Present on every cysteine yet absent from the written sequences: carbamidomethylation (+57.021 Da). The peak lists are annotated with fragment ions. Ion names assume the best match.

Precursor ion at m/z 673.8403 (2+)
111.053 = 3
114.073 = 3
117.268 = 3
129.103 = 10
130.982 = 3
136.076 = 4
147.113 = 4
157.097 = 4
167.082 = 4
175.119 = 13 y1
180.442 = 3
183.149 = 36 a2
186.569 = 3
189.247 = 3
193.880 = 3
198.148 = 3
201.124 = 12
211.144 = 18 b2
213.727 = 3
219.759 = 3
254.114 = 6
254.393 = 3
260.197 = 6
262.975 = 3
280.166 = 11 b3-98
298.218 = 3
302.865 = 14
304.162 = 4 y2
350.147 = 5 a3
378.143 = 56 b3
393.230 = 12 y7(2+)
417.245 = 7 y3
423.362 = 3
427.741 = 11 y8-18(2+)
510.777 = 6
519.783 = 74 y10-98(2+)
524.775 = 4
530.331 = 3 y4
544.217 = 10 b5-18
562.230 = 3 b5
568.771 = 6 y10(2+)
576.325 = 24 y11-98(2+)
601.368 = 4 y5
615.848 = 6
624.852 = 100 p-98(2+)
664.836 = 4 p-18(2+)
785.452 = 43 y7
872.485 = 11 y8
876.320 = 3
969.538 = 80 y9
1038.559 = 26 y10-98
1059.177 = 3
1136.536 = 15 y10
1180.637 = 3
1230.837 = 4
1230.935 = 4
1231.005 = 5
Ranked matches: {"PIS(+79.97)PSPSAILER": "99%"}
PTMs: phosphorylation on S3
Elemental formula: C56H96N15O21P
Calculated mass: 1345.6643 Da
Cleavages seen: 9 of 11
From protein: Sickle tail protein homolog (KIAA1217, Q5T5P2)
Taxon: Homo sapiens
Precursor neutral mass: 1345.666 Da
Order taken from the database: P1-I2, P6-S7

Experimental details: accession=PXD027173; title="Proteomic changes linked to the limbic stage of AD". Source species: Homo sapiens. Enzyme used for proteolysis: trypsin. MS/MS on Q Exactive HF, fragmentation by HCD.